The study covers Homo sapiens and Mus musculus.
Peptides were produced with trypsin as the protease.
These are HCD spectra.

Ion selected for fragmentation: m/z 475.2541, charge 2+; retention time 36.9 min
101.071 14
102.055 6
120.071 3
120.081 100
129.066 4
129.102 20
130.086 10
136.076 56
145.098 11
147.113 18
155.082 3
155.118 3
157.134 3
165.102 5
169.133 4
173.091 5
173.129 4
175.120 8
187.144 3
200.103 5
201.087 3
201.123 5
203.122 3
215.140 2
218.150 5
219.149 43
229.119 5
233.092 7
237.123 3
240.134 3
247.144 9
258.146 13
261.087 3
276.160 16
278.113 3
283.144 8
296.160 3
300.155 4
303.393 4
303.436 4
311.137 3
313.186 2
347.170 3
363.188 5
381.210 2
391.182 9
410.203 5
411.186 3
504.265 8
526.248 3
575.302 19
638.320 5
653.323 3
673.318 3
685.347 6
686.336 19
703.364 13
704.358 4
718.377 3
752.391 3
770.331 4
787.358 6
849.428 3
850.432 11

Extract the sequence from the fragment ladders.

The precursor ion (m/z 475.2541, charge 2+) has a neutral mass of 948.494 Da.

From the C-terminus, the y series, with water plus one proton (19.018) as its origin:
y1 147.113: +128.095 = K
y3 391.182: +244.069 = maybe D + E, or M(+15.99) + P; order not shown
y4 504.265: +113.083 = L/I
y5 575.302: +71.037 = A
y6 703.364: +128.062 = Q
y7 850.432: +147.068 = F
Spacing between the final y ion and MH+: 99.07 = V

Combined: VFQAL<244.069>K. These steps give only the mass of each gap. I and L are not distinguished.

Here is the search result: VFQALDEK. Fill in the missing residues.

244.069: DE, 244.070 by calculation
Its calculated mass is 948.492 Da, and the precursor gives 948.494.

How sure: almost certain, 99%
Marked peaks:
* 120.08 = imm F
* 219.15 = a(2)
* 129.10 = y(1)-18
* 575.30 = y(5)
* 686.34 = y(6)-17
* 147.11 = y(1)
* 101.07 = imm Q
* 703.36 = y(6)
* 258.15 = y(2)-18
* 850.43 = y(7)
* 130.09 = y(1)-17
* 247.14 = b(2)
* 391.18 = y(3)
* 504.27 = y(4)
* 102.06 = imm E
* 685.35 = y(6)-18
* 201.12 = internal LD-28
* 229.12 = internal LD
* 200.10 = internal QA
* 300.16 = internal ALD
* 347.17 = internal FQA
* 313.19 = internal QAL
Further peaks fit a co-eluting peptide: YNFYSEK, charge 2, m/z 475.72; its peaks: b(2) 278.11, y(3) 363.19, y(4) 526.25, y(5) 673.32, y(6) 787.36